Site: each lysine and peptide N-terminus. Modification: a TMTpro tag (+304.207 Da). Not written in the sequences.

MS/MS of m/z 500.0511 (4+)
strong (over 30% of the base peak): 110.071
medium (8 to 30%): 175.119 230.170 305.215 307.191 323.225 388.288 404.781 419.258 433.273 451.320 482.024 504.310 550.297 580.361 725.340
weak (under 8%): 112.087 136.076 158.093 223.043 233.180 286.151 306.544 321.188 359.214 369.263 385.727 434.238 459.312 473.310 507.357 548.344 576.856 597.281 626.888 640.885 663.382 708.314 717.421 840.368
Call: NMLKGQHEK (very high)
PTMs: only the fixed ones; Error: +2.2 ppm; Protein: PC4 and SFRS1-interacting protein (PSIP1, O75475); Position in protein: 301-309; Species: Homo sapiens; Observed mass: 1996.175 Da
Peak identities:
y1: 451.320
y2: 580.361
y3: 717.421
y3++: 359.214
b1: 419.258
b2: 550.297
b3: 663.382
b4++: 548.344
b5++: 576.856
b6++: 640.885
immonium H: 110.071
cleaved tag: 305.215

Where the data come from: This one is from Homo sapiens. Digestion of the proteins employed trypsin. Instrument used: Orbitrap Exploris 480. Fragmentation used: HCD.